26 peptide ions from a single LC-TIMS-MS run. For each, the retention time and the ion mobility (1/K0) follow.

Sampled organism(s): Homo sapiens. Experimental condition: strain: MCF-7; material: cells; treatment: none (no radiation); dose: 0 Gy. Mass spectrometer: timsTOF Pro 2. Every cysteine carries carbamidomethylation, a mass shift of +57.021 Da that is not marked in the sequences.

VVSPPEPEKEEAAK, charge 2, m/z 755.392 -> 1/K0 1.022, RT 7.7 min
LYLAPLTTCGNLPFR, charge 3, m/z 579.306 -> 1/K0 0.895, RT 69.2 min
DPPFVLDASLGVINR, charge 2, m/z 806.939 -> 1/K0 1.070, RT 74.7 min
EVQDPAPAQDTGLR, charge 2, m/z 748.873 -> 1/K0 1.004, RT 16.2 min
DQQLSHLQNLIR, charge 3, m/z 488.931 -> 1/K0 0.819, RT 37.8 min
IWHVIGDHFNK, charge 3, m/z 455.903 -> 1/K0 0.772, RT 22.5 min
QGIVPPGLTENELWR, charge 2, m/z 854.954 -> 1/K0 1.088, RT 62.6 min
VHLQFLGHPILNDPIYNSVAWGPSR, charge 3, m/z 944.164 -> 1/K0 1.033, RT 69.5 min
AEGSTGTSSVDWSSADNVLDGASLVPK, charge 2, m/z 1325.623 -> 1/K0 1.329, RT 67.3 min
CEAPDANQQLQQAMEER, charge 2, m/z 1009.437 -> 1/K0 1.156, RT 30.7 min
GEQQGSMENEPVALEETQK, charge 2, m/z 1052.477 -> 1/K0 1.169, RT 24.8 min
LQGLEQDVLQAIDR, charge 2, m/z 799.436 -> 1/K0 1.048, RT 66.5 min
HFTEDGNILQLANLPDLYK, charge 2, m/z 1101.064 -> 1/K0 1.275, RT 73.9 min
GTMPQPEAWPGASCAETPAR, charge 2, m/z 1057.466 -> 1/K0 1.181, RT 36.6 min
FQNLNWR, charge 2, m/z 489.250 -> 1/K0 0.849, RT 24.3 min
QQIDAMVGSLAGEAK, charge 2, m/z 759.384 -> 1/K0 1.033, RT 43.3 min
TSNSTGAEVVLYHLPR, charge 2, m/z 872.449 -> 1/K0 1.174, RT 37.4 min
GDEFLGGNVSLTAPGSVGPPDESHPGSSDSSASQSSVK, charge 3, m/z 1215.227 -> 1/K0 1.087, RT 48.5 min
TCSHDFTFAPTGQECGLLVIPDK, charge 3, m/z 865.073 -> 1/K0 0.978, RT 59.7 min
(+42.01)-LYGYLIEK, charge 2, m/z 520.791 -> 1/K0 0.852, RT 49.4 min
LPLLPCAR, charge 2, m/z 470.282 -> 1/K0 0.840, RT 34.2 min
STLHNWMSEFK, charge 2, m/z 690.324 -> 1/K0 1.006, RT 34.8 min
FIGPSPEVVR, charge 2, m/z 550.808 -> 1/K0 0.875, RT 28.6 min
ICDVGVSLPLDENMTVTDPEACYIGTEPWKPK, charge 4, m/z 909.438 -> 1/K0 1.118, RT 75.5 min
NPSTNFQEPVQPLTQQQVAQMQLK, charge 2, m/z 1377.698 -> 1/K0 1.353, RT 53.5 min
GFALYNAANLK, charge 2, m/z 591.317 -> 1/K0 0.943, RT 40.3 min